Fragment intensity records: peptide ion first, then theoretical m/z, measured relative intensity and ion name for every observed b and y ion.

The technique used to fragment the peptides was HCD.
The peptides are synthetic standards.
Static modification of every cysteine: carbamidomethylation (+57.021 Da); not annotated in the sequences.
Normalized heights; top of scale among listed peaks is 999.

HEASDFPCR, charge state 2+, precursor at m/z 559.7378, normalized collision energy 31
<pre>
{175.1190, 999} = y1
{267.1088, 899} = b2
{335.1496, 75} = y2
{338.1459, 106} = b3
{425.1779, 150} = b4
{432.2024, 119} = y3
{491.2084, 7} = y8²⁺
{540.2049, 317} = b5
{579.2708, 680} = y4
{687.2733, 66} = b6
{694.2977, 65} = y5
{781.3298, 266} = y6
{784.3260, 11} = b7
{852.3669, 998} = y7
{944.3567, 7} = b8
{981.4095, 623} = y8
</pre>

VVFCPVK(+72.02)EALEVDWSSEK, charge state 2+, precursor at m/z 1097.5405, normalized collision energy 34
<pre>
{147.1128, 226} = y1
{199.1441, 999} = b2
{276.1554, 99} = y2
{346.2125, 205} = b3
{363.1874, 217} = y3
{450.2195, 322} = y4
{636.2988, 646} = y5
{751.3257, 521} = y6
{850.3941, 313} = y7
{979.4367, 446} = y8
{1092.5208, 328} = y9
{1102.5602, 88} = b9
{1163.5579, 498} = y10
{1292.6005, 506} = y11
{1492.7166, 408} = y12
{1591.7850, 91} = y13
{1688.8378, 458} = y14
</pre>

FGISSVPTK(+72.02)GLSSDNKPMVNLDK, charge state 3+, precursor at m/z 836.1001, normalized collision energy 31
<pre>
{147.1128, 113} = y1
{205.0972, 301} = b2
{262.1397, 152} = y2
{318.1812, 147} = b3
{360.1915, 36} = y6²⁺
{375.2238, 101} = y3
{405.2133, 111} = b4
{408.7178, 6} = y7²⁺
{472.7653, 10} = y8²⁺
{489.2667, 204} = y4
{492.2453, 26} = b5
{495.2687, 7} = b9²⁺
{523.7795, 1} = b10²⁺
{529.7868, 15} = y9²⁺
{588.3351, 75} = y5
{591.3137, 45} = b6
{630.8163, 7} = y11²⁺
{667.3535, 12} = b13²⁺
{674.3323, 26} = y12²⁺
{719.3756, 16} = y6
{730.8743, 4} = y13²⁺
{759.3851, 81} = y14²⁺
{816.4284, 318} = y7
{859.4431, 148} = y15²⁺
{894.4623, 29} = b17²⁺
{909.9669, 49} = y16²⁺
{944.5234, 33} = y8
{958.4933, 999} = y17²⁺
{959.9826, 289} = b18²⁺
{1008.0275, 121} = y18²⁺
{1009.5168, 7} = b19²⁺
{1046.5516, 8} = b10
{1051.5436, 38} = y19²⁺
{1058.5663, 90} = y9
{1095.0596, 121} = y20²⁺
{1151.6016, 13} = y21²⁺
{1159.6357, 1} = b11
{1173.5933, 40} = y10
{1180.1123, 14} = y22²⁺
{1180.5938, 21} = b22²⁺
{1260.6252, 53} = y11
{1347.6573, 103} = y12
{1460.7413, 19} = y13
{1517.7628, 99} = y14
{1717.8789, 11} = y15
{1787.9174, 2} = b17
{1818.9266, 7} = y16
{1918.9579, 1} = b18
</pre>

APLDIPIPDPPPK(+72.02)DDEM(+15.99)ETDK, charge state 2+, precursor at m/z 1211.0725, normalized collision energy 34
<pre>
{147.1128, 47} = y1
{169.0972, 167} = b2
{282.1812, 136} = b3
{397.2082, 999} = b4
{510.2922, 437} = b5
{607.3450, 115} = b6
{648.2690, 60} = y10²⁺
{696.7954, 54} = y11²⁺
{720.4291, 72} = b7
{745.3218, 337} = y12²⁺
{768.3080, 37} = y6
{851.3616, 62} = y14²⁺
{883.3350, 58} = y7
{932.5088, 47} = b9
{998.3619, 46} = y8
{1295.5308, 151} = y10
{1392.5835, 146} = y11
{1489.6362, 817} = y12
{1701.7159, 48} = y14
</pre>

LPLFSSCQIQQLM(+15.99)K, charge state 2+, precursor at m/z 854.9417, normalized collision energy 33
<pre>
{147.1128, 200} = y1
{211.1441, 999} = b2
{294.1482, 289} = y2
{324.2282, 290} = b3
{407.2323, 128} = y3
{471.2966, 209} = b4
{535.2908, 147} = y4
{558.3286, 53} = b5
{663.3494, 161} = y5
{776.4335, 74} = y6
{904.4921, 56} = y7
{933.4499, 51} = b8
</pre>

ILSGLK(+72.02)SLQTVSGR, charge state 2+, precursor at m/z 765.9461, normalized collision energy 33
<pre>
{175.1190, 53} = y1
{227.1754, 217} = b2
{232.1404, 70} = y2
{314.2074, 79} = b3
{319.1725, 233} = y3
{371.2289, 181} = b4
{418.2408, 93} = y4
{484.3130, 35} = b5
{519.2885, 205} = y5
{524.2933, 69} = y9²⁺
{580.8353, 14} = y10²⁺
{647.3471, 274} = y6
{652.8621, 8} = y12²⁺
{684.4291, 30} = b6
{760.4312, 253} = y7
{847.4632, 999} = y8
{1047.5793, 646} = y9
{1160.6633, 102} = y10
{1217.6848, 278} = y11
{1304.7168, 647} = y12
{1417.8009, 29} = y13
</pre>

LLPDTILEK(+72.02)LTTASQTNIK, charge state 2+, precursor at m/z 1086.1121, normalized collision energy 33
<pre>
{147.1128, 82} = y1
{227.1754, 129} = b2
{260.1969, 81} = y2
{374.2398, 175} = y3
{439.2551, 39} = b4
{475.2875, 311} = y4
{540.3028, 413} = b5
{603.3461, 142} = y5
{653.3868, 176} = b6
{690.3781, 575} = y6
{761.4152, 368} = y7
{766.4709, 26} = b7
{862.4629, 450} = y8
{895.5135, 29} = b8
{963.5106, 999} = y9
{973.0280, 43} = y17²⁺
{1029.5701, 21} = y18²⁺
{1076.5946, 815} = y10
{1095.6296, 68} = b9
{1208.7136, 27} = b10
{1276.7107, 594} = y11
{1405.7533, 728} = y12
{1518.8374, 680} = y13
{1631.9214, 121} = y14
{1732.9691, 56} = y15
{1847.9961, 35} = y16
{1945.0488, 68} = y17
</pre>

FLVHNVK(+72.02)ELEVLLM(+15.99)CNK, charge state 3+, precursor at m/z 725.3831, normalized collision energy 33
<pre>
{147.1128, 502} = y1
{261.1557, 219} = y2
{261.1598, 219} = b2
{360.2282, 34} = b3
{455.7609, 270} = b7²⁺
{497.2871, 142} = b4
{520.2822, 469} = b8²⁺
{576.8242, 165} = b9²⁺
{611.3300, 218} = b5
{641.3455, 178} = b10²⁺
{710.3984, 514} = b6
{794.3899, 44} = y6
{910.5145, 423} = b7
{1039.5571, 999} = b8
{1152.6411, 277} = b9
{1281.6837, 494} = b10
{1380.7522, 135} = b11
</pre>

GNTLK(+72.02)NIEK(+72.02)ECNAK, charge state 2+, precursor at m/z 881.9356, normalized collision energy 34
<pre>
{147.1128, 426} = y1
{172.0717, 956} = b2
{218.1499, 171} = y2
{273.1194, 999} = b3
{332.1928, 202} = y3
{386.2034, 197} = b4
</pre>

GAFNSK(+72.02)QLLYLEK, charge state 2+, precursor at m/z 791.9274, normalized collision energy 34
<pre>
{129.0659, 94} = b2
{147.1128, 520} = y1
{276.1343, 208} = b3
{276.1554, 582} = y2
{389.2395, 684} = y3
{390.1772, 66} = b4
{477.2092, 102} = b5
{552.3028, 999} = y4
{665.3868, 596} = y5
{677.3253, 95} = b6
{778.4709, 590} = y6
{906.5295, 491} = y7
{1031.5520, 53} = b9
{1106.6456, 415} = y8
{1193.6776, 489} = y9
{1307.7206, 295} = y10
</pre>

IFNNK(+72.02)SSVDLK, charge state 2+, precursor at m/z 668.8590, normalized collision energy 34
<pre>
{147.1128, 340} = y1
{260.1969, 602} = y2
{261.1598, 344} = b2
{375.2027, 50} = b3
{375.2238, 296} = y3
{474.2922, 84} = y4
{489.2456, 54} = b4
{538.7828, 38} = y9²⁺
{561.3243, 327} = y5
{612.3170, 75} = y10²⁺
{648.3563, 837} = y6
{689.3617, 81} = b5
{848.4724, 376} = y7
{962.4942, 441} = b8
{962.5153, 441} = y8
{1076.5582, 999} = y9
{1223.6266, 259} = y10
</pre>